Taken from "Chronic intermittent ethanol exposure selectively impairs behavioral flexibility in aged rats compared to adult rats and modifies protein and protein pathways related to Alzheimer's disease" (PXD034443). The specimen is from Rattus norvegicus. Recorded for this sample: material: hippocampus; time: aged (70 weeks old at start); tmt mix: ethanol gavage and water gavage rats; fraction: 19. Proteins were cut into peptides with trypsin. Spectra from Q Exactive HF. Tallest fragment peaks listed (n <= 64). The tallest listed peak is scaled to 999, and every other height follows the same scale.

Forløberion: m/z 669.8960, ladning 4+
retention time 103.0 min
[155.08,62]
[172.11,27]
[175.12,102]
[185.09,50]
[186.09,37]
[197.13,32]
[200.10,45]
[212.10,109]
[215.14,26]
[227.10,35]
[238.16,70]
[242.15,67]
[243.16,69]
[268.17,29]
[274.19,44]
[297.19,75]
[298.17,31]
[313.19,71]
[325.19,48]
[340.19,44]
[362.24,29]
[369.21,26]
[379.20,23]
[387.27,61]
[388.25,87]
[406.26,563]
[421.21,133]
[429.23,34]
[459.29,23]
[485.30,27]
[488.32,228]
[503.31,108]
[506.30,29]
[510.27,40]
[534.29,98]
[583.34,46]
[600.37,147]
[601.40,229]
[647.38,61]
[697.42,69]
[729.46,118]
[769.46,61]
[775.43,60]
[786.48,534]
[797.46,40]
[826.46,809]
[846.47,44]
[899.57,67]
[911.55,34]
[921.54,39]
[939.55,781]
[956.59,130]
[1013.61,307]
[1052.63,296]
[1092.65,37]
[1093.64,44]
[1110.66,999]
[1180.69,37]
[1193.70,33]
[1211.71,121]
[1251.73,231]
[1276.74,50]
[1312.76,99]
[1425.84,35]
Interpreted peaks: y1+ +R (175.12), y2+ +V (274.19), y3+ +L (387.27), y4+ +T (488.32), y5+ +L (601.40), y6+ +Q (729.46), y7+ +G (786.48), y8+ +L (899.57), y9+ +G (956.59), y10+ +G (1013.61), y11+ +P (1110.66), y12+ +T (1211.71), y13+ +T (1312.76), y14+ +L (1425.84), b1+ +(+304.21)-T (406.26), b2+ +P (503.31), b3+ +P (600.37), b4+ +P (697.42), b5+ +E (826.46), b6+ +L (939.55), b7+ +L (1052.63), b8+ +Q (1180.69), b9+ +A (1251.73), y7-NH3+ (769.46), y11-H2O+ (1092.65), y11-NH3+ (1093.64), y12-H2O+ (1193.70), b2-H2O+ (485.30), b6-H2O+ (921.54), a6+ (911.55), int. PG (155.08), int. QA-CO (172.11), int. GQ (186.09), int. LT-H2O (197.13), int. QA (200.10), int. PGG (212.10), int. LT (215.14), int. PE (227.10), int. LQ (242.15), int. LQA (313.19), int. PGGL (325.19), int. PEL (340.19), int. PPPE (421.21), int. PGGLGQ (510.27), int. PPPEL (534.29), int. PPPELL (647.38)
Candidate: (+304.21)-TPPPELLQALTTPGGLGQLTLVR
Confidence: 99%
Modifications: a TMTpro tag on the N-terminus | Explained intensity: 90% | Backbone bonds with an ion: 22 of 22 | Species: Rattus norvegicus | Precursor neutral mass: 2675.555 Da | Order not shown by the fragments: none